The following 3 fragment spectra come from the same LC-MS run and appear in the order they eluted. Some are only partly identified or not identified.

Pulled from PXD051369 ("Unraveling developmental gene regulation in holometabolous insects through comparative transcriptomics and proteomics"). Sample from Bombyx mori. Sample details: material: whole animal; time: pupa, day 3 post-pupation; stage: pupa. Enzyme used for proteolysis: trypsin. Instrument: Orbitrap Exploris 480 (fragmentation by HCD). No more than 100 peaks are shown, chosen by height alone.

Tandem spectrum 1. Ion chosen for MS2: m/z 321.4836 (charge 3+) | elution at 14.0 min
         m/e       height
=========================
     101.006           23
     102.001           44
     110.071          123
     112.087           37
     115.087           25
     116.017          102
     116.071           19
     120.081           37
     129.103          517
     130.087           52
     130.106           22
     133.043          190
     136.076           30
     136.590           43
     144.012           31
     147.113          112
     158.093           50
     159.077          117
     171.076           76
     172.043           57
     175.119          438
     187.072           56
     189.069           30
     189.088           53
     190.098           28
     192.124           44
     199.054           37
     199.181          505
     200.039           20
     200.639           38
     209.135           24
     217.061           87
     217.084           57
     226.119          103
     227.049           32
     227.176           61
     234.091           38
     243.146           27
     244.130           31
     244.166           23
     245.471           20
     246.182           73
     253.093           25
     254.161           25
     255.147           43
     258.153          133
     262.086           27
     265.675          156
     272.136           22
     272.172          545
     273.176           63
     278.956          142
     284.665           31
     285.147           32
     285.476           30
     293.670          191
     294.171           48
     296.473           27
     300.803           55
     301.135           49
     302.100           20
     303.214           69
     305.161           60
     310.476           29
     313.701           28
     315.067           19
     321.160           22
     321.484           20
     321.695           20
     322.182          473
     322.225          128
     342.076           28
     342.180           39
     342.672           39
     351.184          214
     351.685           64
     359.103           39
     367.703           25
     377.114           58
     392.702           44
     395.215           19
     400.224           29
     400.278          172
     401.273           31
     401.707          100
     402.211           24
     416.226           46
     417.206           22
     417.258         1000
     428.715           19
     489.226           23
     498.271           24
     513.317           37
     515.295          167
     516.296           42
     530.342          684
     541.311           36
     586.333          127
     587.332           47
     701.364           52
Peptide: C[+57.0215]TDADKPR - high
Molecular formula: C37H63N13O15S; Calculated mass: 961.4287 Da; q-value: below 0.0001
Assignments:
112.087: imm(R-NH3)
133.043: a1
136.590: y2^2+
158.093: y1-NH3
175.119: y1
192.124: y3-NH3^2+
200.639: y3^2+
234.091: a2
254.161: y2-H2O
255.147: y2-NH3
258.153: y4^2+
262.086: b2
272.172: y2
273.176: y2 M+1
284.665: y5-H2O^2+
293.670: y5^2+
294.171: y5^2+ M+1
302.100: int(DAD)
321.484: parent^3+
342.180: y6-H2O^2+
342.672: y6-NH3^2+
351.184: y6^2+
351.685: y6^2+ M+1
359.103: b3-H2O
377.114: b3
392.702: y7-H2O^2+
401.707: y7^2+
402.211: y7^2+ M+1
498.271: y4-NH3
515.295: y4
516.296: y4 M+1
586.333: y5
587.332: y5 M+1
701.364: y6

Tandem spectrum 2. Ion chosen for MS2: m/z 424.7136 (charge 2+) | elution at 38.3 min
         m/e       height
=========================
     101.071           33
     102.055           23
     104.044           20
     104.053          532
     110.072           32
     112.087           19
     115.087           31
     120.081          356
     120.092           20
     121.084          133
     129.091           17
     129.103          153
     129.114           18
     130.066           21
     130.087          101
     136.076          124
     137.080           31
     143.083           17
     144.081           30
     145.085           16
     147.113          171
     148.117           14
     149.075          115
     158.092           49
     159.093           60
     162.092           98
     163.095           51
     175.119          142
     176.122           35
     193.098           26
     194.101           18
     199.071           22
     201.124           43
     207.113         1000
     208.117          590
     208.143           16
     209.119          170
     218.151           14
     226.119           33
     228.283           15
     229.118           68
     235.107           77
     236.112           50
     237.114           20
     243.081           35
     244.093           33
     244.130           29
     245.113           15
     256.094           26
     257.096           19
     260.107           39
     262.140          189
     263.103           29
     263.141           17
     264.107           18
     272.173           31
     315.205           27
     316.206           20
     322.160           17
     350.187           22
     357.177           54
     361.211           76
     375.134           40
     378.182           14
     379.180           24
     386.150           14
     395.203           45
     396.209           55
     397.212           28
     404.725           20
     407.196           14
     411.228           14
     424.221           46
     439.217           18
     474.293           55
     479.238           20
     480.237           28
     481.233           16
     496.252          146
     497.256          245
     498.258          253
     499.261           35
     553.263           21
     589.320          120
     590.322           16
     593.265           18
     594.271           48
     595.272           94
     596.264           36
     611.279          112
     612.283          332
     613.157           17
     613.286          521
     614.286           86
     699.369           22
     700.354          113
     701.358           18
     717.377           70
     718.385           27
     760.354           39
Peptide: MQDIVDK - low; MQDLVDK - low
The sequence fits with Ile and with Leu.
Assignments (first sequence):
101.071: imm(Q)
104.053: imm(M)
129.103: y1-H2O
130.087: y1-NH3
147.113: y1
148.117: y1 M+1
243.081: b2-NH3
244.130: y2-H2O
245.113: y2-NH3
260.107: b2
262.140: y2
263.141: y2 M+1
350.187: y6-H2O^2+
357.177: int(QDI)
361.211: y3
375.134: b3
474.293: y4
589.320: y5
590.322: y5 M+1
699.369: y6-H2O
700.354: y6-NH3
701.358: y6-NH3 M+1
717.377: y6
718.385: y6 M+1

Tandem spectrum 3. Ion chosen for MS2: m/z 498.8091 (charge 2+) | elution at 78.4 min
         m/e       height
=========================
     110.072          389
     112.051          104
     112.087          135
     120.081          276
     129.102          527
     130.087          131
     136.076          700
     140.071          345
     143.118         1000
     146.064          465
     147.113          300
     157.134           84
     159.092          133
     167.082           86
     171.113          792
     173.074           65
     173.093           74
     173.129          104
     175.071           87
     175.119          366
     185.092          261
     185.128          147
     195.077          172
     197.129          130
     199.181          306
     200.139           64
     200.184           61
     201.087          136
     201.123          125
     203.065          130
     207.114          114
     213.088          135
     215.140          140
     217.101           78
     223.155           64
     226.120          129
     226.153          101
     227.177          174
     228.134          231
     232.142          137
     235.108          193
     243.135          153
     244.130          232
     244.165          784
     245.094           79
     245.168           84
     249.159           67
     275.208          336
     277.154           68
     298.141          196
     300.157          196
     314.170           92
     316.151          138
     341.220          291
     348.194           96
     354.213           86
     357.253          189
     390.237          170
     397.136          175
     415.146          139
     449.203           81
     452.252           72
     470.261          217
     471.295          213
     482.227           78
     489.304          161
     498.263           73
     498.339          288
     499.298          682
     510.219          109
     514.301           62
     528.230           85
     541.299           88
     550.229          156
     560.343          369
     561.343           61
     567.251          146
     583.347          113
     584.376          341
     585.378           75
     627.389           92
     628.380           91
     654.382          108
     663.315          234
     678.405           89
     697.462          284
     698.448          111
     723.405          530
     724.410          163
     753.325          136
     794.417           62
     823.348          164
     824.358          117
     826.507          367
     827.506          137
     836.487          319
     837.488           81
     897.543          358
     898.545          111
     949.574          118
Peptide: VAEILNLPK - high
Molecular formula: C46H81N11O13; Calculated mass: 995.6015 Da; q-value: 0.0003; Source protein: NADH-ubiquinone reductase (733123, Q1HPR5); Organism: Bombyx mori
Assignments:
129.102: y1-H2O
130.087: y1-NH3
143.118: a2
147.113: y1
171.113: b2
226.153: y2-H2O
244.165: y2
245.168: y2 M+1
300.157: b3
314.170: int(AEI)
341.220: int(ILN)
357.253: y3
470.261: int(EILN)
471.295: y4
584.376: y5
585.378: y5 M+1
697.462: y6
826.507: y7
827.506: y7 M+1
897.543: y8
898.545: y8 M+1
Further peaks fit a co-eluting peptide: ETDSLLIYAVDKK/3 at m/z 498.94, with y2 275.208, y3 390.237, y4 489.304, y5 560.343, y6 723.405, y7 836.487, y8 949.574